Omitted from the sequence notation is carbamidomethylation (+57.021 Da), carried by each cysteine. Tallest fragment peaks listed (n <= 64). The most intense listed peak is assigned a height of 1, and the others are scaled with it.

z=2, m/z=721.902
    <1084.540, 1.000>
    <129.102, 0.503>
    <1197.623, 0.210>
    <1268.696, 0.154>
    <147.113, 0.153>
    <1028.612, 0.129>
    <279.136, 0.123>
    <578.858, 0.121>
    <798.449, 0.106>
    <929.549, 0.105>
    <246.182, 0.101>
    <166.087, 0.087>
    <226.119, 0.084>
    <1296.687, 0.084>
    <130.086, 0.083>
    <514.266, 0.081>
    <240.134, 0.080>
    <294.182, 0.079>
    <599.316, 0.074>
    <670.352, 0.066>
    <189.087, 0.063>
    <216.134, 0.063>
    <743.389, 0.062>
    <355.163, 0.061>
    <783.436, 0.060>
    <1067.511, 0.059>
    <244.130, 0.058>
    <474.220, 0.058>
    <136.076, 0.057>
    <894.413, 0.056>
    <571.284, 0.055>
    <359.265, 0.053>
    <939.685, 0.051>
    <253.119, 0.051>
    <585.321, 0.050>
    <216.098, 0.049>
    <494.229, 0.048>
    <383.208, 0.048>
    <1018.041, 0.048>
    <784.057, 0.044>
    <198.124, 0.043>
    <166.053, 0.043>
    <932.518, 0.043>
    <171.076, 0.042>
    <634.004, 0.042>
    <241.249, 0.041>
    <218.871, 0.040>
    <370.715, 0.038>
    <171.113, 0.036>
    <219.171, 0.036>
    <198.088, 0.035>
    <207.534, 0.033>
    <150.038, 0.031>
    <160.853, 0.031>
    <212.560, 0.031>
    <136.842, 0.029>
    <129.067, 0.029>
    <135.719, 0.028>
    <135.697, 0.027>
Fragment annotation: 147.113 is y1 | 246.182 is y2 | 359.265 is y3 | 929.549 is y8 | 1028.612 is y9 | 578.858 is y10^2+ | 514.266 is b5 | 1084.540 is b10 | 1197.623 is b11 | 599.316 is b11^2+ | 1296.687 is b12 | 129.102 is y1-H2O | 130.086 is y1-NH3 | 798.449 is y7-H2O | 1067.511 is b10-NH3 | 1268.696 is a12 | 216.134 is internal DK-CO | 244.130 is internal DK
Top candidate: GNDKVIREGDIVK
Confidence: secure
Formula: C61H107N19O21; Calculated mass: 1441.7889 Da; Share of listed intensity explained: 60%; Backbone bonds with an ion: 6 of 12; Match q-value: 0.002; Source protein: ATP synthase subunit alpha, mitochondrial (atp-1, Q9XXK1); Residues whose order the peaks leave open: G1-D3, I6-D10

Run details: Sample origin: Caenorhabditis elegans. Digested with chymotrypsin.